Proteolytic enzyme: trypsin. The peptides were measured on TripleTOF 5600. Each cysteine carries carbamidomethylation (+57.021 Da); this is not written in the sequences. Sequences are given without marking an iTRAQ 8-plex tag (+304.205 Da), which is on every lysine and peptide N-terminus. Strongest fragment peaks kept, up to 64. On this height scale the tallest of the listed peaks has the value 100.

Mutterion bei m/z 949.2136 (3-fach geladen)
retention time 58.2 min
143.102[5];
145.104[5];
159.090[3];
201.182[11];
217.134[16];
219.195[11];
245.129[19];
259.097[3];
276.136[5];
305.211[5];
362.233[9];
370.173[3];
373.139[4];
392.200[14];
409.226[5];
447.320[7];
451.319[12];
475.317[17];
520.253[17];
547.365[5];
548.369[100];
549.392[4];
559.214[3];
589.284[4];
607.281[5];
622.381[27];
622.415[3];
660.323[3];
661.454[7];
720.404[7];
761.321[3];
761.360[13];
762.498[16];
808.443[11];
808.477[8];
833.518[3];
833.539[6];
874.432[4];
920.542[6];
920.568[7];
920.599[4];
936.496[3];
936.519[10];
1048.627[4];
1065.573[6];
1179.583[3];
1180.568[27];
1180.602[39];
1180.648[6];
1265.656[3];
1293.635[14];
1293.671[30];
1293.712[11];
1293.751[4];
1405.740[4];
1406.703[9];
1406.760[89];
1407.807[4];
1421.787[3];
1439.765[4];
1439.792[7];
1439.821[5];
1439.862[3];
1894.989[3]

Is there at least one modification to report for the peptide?
None to report.

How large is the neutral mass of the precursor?
2844.619 Da, the result of (m/z minus 1.00728) times 3.

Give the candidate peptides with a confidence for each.
* GIFWQEDIIPFFQSATLPK | 0.99

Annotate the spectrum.
159.090: imm. W
217.134: int. PF-CO
245.129: int. PF
276.136: int. FQ
305.211: whole tag
362.233: b1
447.320: a2
451.319: y1
475.317: b2
520.253: int. PFFQ
548.369: y2
559.214: int. WQED
622.381: b3
661.454: y3
720.404: y10^2+
762.498: y4
808.477: b4
833.539: y5
920.568: y6
936.519: b5
1048.627: y7
1065.573: b6
1180.602: b7
1293.671: b8
1406.760: b9
1421.787: y10-H2O
1439.821: y10

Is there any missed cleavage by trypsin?
The peptide contains none.

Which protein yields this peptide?
UDP-arabinopyranose mutase (Ahy_A05g024137, A0A445D5H5), residues 287 to 305.

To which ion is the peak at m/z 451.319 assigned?
What appears at m/z 451.319 is y1, namely the last residue (K), charge 1+.